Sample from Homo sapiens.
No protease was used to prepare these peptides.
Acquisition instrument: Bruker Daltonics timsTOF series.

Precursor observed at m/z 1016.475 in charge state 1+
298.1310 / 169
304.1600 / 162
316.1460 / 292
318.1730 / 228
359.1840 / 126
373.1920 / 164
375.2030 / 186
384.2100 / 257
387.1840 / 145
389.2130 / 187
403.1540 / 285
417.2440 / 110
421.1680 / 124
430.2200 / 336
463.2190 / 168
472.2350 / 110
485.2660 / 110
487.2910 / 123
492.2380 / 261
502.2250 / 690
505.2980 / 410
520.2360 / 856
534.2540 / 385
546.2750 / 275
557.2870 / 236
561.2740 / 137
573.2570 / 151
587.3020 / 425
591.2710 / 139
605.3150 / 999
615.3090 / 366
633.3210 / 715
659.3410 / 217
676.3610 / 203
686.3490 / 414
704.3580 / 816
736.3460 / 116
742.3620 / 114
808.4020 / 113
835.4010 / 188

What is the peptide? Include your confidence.
  SEVFGIAMY (0.99)

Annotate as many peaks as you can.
[(316.1460, "b3"), (463.2190, "b4"), (520.2360, "b5"), (633.3210, "b6"), (704.3580, "b7"), (835.4010, "b8"), (502.2250, "b5-H2O"), (615.3090, "b6-H2O"), (686.3490, "b7-H2O"), (492.2380, "a5"), (676.3610, "a7"), (304.1600, "internal VFG"), (373.1920, "internal GIAM"), (389.2130, "internal FGIA"), (417.2440, "internal VFGI")]

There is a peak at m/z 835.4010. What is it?
The m/z 835.4010 peak is b8, meaning the first 8 residues (SEVFGIAM), charge 1+.